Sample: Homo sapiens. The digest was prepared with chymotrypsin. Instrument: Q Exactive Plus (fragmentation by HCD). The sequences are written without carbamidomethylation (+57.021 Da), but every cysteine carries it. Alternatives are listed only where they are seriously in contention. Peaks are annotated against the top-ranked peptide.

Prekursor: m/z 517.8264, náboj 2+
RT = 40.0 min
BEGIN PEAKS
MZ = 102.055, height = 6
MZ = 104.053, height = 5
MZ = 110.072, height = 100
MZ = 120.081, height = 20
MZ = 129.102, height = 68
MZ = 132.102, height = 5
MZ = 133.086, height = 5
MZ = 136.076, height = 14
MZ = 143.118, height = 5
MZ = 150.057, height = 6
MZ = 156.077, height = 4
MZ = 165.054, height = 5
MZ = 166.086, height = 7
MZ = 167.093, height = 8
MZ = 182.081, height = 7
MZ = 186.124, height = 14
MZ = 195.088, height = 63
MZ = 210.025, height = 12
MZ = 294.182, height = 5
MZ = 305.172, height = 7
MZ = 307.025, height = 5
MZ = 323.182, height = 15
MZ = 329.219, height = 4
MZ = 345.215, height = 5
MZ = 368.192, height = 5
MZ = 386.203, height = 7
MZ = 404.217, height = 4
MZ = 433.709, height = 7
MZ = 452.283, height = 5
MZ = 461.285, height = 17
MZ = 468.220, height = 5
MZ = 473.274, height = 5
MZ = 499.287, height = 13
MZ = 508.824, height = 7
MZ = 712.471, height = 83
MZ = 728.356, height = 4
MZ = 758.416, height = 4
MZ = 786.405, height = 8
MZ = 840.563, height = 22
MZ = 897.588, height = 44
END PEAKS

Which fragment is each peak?
immonium H	110.072
y1	132.102
a2	167.093
int. GK	186.124
b2	195.088
b3-H2O	305.172
b3	323.182
b6²⁺	345.215
b8²⁺	452.283
precursor-H2O²⁺	508.824
y6	712.471
y7	840.563
y8	897.588

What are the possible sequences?
* HGKPIRITL | 99%